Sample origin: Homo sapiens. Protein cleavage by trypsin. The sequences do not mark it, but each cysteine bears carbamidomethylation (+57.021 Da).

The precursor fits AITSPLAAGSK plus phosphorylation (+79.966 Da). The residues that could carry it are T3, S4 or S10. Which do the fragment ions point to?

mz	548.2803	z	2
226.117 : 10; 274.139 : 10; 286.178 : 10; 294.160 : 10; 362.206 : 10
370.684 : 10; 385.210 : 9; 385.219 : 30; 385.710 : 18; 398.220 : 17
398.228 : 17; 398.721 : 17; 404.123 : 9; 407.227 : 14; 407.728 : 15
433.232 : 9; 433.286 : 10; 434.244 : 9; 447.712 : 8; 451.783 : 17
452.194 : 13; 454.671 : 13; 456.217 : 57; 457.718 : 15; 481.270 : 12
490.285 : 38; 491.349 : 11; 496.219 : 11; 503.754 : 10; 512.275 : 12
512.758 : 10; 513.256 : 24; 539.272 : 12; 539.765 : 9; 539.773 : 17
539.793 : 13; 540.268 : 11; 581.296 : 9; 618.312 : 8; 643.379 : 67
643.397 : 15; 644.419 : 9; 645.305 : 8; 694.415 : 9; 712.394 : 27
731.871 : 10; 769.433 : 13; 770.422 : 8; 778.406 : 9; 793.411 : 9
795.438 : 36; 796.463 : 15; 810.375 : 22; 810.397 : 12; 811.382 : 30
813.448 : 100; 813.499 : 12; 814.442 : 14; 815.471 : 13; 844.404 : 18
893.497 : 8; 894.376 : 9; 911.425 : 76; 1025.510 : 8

Take b_3 at 286.178 and y_8 at 810.375: this evidence fits S4 and not T3. Ion(s) y_4 at 362.206 and y_7 at 643.379: match for S4, no match for S10. The site is S4: AITS(ph)PLAAGSK.

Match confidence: 99%
Matched peaks: 813.448 is y_9-H3PO4; 911.425 is y_9; 643.379 is y_7; 456.217 is y_9^2; 712.394 is y_8-H3PO4; 810.375 is y_8; 844.404 is b_9-H2O; 407.227 is y_9-H3PO4^2; 539.272 is precursor-H2O^2; 540.268 is precursor-NH3^2 M+1; 286.178 is b_3; 512.758 is y_10^2; 362.206 is y_4; 503.754 is y_10-H2O^2; 274.139 is y_3-NH3; 539.765 is precursor-NH3^2; 645.305 is b_6-H2O